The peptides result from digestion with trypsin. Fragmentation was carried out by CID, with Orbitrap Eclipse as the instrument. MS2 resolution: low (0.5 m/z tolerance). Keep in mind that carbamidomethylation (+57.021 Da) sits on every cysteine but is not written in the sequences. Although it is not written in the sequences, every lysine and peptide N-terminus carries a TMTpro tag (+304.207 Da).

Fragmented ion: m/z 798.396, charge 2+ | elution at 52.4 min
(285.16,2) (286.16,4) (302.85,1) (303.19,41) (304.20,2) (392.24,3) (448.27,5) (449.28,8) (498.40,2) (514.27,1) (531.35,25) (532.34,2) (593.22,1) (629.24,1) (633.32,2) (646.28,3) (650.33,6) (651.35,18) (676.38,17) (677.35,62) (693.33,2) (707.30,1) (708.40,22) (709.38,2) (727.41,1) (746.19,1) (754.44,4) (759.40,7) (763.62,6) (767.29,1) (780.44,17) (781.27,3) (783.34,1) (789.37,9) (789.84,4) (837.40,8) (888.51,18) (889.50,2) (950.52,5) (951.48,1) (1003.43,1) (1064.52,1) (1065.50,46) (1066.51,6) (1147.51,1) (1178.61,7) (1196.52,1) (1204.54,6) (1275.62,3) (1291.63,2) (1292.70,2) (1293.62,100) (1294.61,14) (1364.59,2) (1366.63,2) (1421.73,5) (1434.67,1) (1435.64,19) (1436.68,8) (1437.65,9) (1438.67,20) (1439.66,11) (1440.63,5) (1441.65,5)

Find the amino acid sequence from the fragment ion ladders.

Precursor m/z 798.396 at 2+ works out to 1594.777 Da neutral mass.

Starting from water plus a proton (19.018), the y series reads from the C-terminus:
y2 303.19: +284.17 = a mass that would fit F + H, or H + M(+15.99), or Q + R
y4 531.35: +228.16 = a mass that would fit D + L/I, or E + V, or M + P, or N + N
y5 646.28: +114.93 = D
y6 759.40: +113.12 = L/I
y7 888.51: +129.11 = E
y? 1204.54: +316.03 = a mass that would fit C(+57.02) + R
Last y ion to MH+: 391.24 = S with the terminal +304.21

Series: b; read from: N-terminus; start: a proton (1.007):
b1 392.24: +391.23 = S with the terminal +304.21
b2 449.28: +57.04 = G
b? 708.40: +259.12 = a mass that would fit C(+57.02) + V, or M + Q
b? 837.40: +129.00 = E
b? 950.52: +113.12 = L/I
b? 1065.50: +114.98 = D
b? 1178.61: +113.11 = L/I
b? 1293.62: +115.01 = D
b? 1421.73: +128.11 = Q
Difference between MH+ less water and the last b ion: 156.04 = R

These singly charged ions give only part of the sequence: SG<259.12>ELDLDQR. Leu and Ile weigh the same, so both are written L.

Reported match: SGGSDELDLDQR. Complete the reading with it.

GSD accounts for the 259.12 gap (calc. 259.080).
Peptide mass: 1594.776 Da (calculated).

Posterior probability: 99%
Fragment annotation:
* 1293.62 = b10
* 1065.50 = b8
* 303.19 = y2
* 531.35 = y4
* 708.40 = b5
* 888.51 = y7
* 1294.61 = b10 M+1
* 789.37 = precursor-H2O²⁺
* 837.40 = b6
* 449.28 = b2
* 1178.61 = b9
* 759.40 = y6
* 1066.51 = b8 M+1
* 1204.54 = y11
* 950.52 = b7
* 1421.73 = b11
* 286.16 = y2-NH3
* 392.24 = b1
* 1275.62 = b10-H2O
* 646.28 = y5
* 532.34 = y4 M+1
* 889.50 = y7 M+1
* 709.38 = b5 M+1
* 951.48 = b7 M+1